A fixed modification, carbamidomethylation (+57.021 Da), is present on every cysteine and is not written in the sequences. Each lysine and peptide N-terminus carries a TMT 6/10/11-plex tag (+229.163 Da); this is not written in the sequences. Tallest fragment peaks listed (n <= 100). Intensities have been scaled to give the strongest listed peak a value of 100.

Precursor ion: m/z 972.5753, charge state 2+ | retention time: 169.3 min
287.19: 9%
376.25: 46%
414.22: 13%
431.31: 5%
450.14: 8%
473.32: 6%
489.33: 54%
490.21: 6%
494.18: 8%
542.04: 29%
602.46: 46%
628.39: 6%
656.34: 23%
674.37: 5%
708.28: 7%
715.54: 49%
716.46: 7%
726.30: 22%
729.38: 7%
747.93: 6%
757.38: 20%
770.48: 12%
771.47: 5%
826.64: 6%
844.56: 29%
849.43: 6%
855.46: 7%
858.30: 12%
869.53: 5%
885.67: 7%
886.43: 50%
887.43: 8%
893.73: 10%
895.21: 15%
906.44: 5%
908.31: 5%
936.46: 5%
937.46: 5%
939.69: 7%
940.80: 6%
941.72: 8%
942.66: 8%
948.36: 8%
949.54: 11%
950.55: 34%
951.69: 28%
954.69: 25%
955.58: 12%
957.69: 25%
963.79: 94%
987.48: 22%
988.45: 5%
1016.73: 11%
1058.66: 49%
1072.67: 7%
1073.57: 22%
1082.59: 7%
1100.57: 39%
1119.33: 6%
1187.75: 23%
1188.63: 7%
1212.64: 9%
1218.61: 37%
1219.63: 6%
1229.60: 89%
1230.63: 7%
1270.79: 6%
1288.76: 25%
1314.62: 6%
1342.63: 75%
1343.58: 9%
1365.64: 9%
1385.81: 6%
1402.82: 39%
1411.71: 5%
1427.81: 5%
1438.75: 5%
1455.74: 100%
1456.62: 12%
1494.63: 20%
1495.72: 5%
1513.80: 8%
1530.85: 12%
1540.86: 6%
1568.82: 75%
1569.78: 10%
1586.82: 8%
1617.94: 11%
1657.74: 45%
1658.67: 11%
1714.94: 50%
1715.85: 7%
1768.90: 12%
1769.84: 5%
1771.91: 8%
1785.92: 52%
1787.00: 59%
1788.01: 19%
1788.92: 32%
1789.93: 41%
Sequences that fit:
1. PSQNTETLELLLK (near certain)
Calculated mass: 1943.1345 Da
Error: +0.8 ppm
Share of listed intensity explained: 59%
Backbone bonds with an ion: 12 of 12
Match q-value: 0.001
Source protein: Poly(A) RNA polymerase, mitochondrial (MTPAP, Q9NVV4)
Position in protein: 430-442
Measured neutral mass: 1943.136 Da
Stretches of unproven order: none
Fragment annotation: y1 376.25, b2 414.22, y2 489.33, y2+i 490.21, y3 602.46, a4 628.39, b4 656.34, y4 715.54, y4+i 716.46, a5 729.38, b5 757.38, y5-H2O 826.64, y5 844.56, b6-NH3 869.53, b6 886.43, b6+i 887.43, y6-H2O 939.69, y6 957.69, precursor-H2O^2 963.79, b7 987.48, b7+i 988.45, y7 1058.66, b8-H2O 1082.59, b8 1100.57, y8 1187.75, y8+i 1188.63, b9-NH3 1212.64, b9 1229.60, b9+i 1230.63, y9-H2O 1270.79, y9 1288.76, a10 1314.62, b10 1342.63, b10+i 1343.58, y10-NH3 1385.81, y10 1402.82, a11 1427.81, b11-NH3 1438.75, b11 1455.74, b11+i 1456.62, y11-NH3 1513.80, y11 1530.85, a12 1540.86, b12 1568.82, b12+i 1569.78, y12 1617.94

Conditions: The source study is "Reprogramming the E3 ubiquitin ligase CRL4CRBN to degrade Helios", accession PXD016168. Origin (species): Homo sapiens. The sample: run type: fraction series; strain: Jurkat; material: cells; health: T-cell acute lymphoblastic leukemia cell line; time: 4 hours; tmt channels: vehicle (DMSO) x3, ALV1 1 µM, ALV2 1 µM; fraction: 3. Digestion was done with trypsin. Setup: Orbitrap Fusion Lumos, CID. Expect fragment mass errors of up to 0.5 m/z.